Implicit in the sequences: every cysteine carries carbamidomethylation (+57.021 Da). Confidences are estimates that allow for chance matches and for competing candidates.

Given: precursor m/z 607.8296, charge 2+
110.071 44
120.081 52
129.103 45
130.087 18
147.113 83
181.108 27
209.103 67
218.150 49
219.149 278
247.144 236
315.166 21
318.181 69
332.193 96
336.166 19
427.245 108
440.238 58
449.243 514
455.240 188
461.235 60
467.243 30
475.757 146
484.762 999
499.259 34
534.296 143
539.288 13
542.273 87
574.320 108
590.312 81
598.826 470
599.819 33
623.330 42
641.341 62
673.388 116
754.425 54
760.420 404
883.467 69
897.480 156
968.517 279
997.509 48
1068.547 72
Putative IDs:
1. FVAHSVLENAK (prob. 99%)
Elemental formula: C55H87N15O16; Error: -0.7 ppm; Explained intensity: 97%; Precursor neutral mass: 1213.645 Da; Order taken from the database: none
Matched peaks:
484.762: y9++
449.243: y8++
598.826: parent-H2O++
760.420: y7+
968.517: y9+
219.149: a2+
247.144: b2+
455.240: b4+
897.480: y8+
475.757: y9-H2O++
534.296: y10++
673.388: y6+
427.245: a4+
574.320: y5+
332.193: y3+
542.273: b5+
147.113: y1+
1068.547: b10+
318.181: b3+
883.467: b8+
209.103: internal AH
641.341: b6+
461.235: y4+
440.238: y8-H2O++
754.425: b7+
120.081: Imm-F
218.150: y2+
997.509: b9+
129.103: y1-H2O+
110.071: Imm-H
623.330: b6-H2O+
499.259: b9++
181.108: internal AH-CO
315.166: y3-NH3+
130.087: y1-NH3+

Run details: The sample: run type: standard. Fragmentation used: HCD. Material: synthetic peptides.